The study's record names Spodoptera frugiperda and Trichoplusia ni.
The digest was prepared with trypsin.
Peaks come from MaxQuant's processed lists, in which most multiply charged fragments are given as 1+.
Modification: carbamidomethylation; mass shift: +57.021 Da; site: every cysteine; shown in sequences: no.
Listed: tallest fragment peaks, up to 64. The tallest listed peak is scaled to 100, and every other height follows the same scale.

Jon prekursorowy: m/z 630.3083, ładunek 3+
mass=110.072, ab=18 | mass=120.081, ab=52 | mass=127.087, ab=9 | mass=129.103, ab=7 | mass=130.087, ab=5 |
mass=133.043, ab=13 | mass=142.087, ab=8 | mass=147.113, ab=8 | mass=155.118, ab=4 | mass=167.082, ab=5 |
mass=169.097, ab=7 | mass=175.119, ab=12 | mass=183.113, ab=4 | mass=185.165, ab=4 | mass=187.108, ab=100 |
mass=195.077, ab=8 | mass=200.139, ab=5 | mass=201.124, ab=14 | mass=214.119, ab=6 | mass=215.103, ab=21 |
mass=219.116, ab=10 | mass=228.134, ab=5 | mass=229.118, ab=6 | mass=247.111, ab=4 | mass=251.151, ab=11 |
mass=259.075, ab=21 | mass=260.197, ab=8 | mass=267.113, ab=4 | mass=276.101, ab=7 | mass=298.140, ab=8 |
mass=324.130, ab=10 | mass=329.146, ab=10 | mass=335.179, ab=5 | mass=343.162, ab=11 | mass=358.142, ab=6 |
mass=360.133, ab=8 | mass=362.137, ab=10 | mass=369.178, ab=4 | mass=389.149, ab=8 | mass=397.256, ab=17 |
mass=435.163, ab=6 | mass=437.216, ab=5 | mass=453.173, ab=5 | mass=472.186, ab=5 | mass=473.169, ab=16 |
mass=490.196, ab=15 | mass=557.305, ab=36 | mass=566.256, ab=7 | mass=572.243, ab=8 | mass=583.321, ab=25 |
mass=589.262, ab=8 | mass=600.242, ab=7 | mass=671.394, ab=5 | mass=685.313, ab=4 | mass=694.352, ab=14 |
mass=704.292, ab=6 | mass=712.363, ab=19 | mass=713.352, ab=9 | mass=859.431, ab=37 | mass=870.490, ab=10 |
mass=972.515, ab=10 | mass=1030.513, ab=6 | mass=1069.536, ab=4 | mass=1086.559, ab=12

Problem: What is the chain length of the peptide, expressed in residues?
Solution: 16 residues in total.

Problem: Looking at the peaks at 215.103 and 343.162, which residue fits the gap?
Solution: Spacing 128.059 -> glutamine (Q), residue mass 128.059.

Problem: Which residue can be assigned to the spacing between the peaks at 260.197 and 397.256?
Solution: That is a gap of 137.059, so it matches histidine (H) (residue mass 137.059).

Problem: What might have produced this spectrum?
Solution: DVQM[Oxidation]VDVNLFEGEHLK
Probability correct: 99%

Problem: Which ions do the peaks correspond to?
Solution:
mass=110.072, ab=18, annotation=imm H | mass=120.081, ab=52, annotation=imm F | mass=127.087, ab=9, annotation=unknown | mass=129.103, ab=7, annotation=y(1)-H2O | mass=130.087, ab=5, annotation=y(1)-NH3 |
mass=133.043, ab=13, annotation=unknown | mass=142.087, ab=8, annotation=unknown | mass=147.113, ab=8, annotation=y(1) | mass=155.118, ab=4, annotation=unknown | mass=167.082, ab=5, annotation=unknown |
mass=169.097, ab=7, annotation=unknown | mass=175.119, ab=12, annotation=unknown | mass=183.113, ab=4, annotation=unknown | mass=185.165, ab=4, annotation=unknown | mass=187.108, ab=100, annotation=a(2) |
mass=195.077, ab=8, annotation=unknown | mass=200.139, ab=5, annotation=int(VQ-CO) | mass=201.124, ab=14, annotation=unknown | mass=214.119, ab=6, annotation=int(VN) | mass=215.103, ab=21, annotation=b(2) |
mass=219.116, ab=10, annotation=int(M[Oxidation]V-CO) | mass=228.134, ab=5, annotation=int(VQ) | mass=229.118, ab=6, annotation=unknown | mass=247.111, ab=4, annotation=int(M[Oxidation]V) | mass=251.151, ab=11, annotation=int(HL) |
mass=259.075, ab=21, annotation=unknown | mass=260.197, ab=8, annotation=y(2) | mass=267.113, ab=4, annotation=unknown | mass=276.101, ab=7, annotation=int(QM[Oxidation]) | mass=298.140, ab=8, annotation=unknown |
mass=324.130, ab=10, annotation=int(GEH) | mass=329.146, ab=10, annotation=int(DVN) | mass=335.179, ab=5, annotation=unknown | mass=343.162, ab=11, annotation=b(3) | mass=358.142, ab=6, annotation=unknown |
mass=360.133, ab=8, annotation=unknown | mass=362.137, ab=10, annotation=int(M[Oxidation]VD) | mass=369.178, ab=4, annotation=unknown | mass=389.149, ab=8, annotation=unknown | mass=397.256, ab=17, annotation=y(3) |
mass=435.163, ab=6, annotation=unknown | mass=437.216, ab=5, annotation=int(GEHL) | mass=453.173, ab=5, annotation=int(EGEH) | mass=472.186, ab=5, annotation=b(4)-H2O | mass=473.169, ab=16, annotation=b(4)-NH3 |
mass=490.196, ab=15, annotation=b(4) | mass=557.305, ab=36, annotation=unknown | mass=566.256, ab=7, annotation=unknown | mass=572.243, ab=8, annotation=b(5)-NH3 | mass=583.321, ab=25, annotation=y(5) |
mass=589.262, ab=8, annotation=b(5) | mass=600.242, ab=7, annotation=unknown | mass=671.394, ab=5, annotation=unknown | mass=685.313, ab=4, annotation=unknown | mass=694.352, ab=14, annotation=y(6)-H2O |
mass=704.292, ab=6, annotation=b(6) | mass=712.363, ab=19, annotation=y(6) | mass=713.352, ab=9, annotation=unknown | mass=859.431, ab=37, annotation=y(7) | mass=870.490, ab=10, annotation=unknown |
mass=972.515, ab=10, annotation=y(8) | mass=1030.513, ab=6, annotation=unknown | mass=1069.536, ab=4, annotation=y(9)-NH3 | mass=1086.559, ab=12, annotation=y(9)

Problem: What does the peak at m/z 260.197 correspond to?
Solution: At m/z 260.197: y(2), corresponding to the last 2 residues (LK), charge 1+.

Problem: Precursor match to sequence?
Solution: Computed m/z 630.3085, giving -0.3 ppm error.

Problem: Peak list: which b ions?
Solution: b2, b3, b4, b5 and b6.

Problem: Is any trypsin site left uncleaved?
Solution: None present.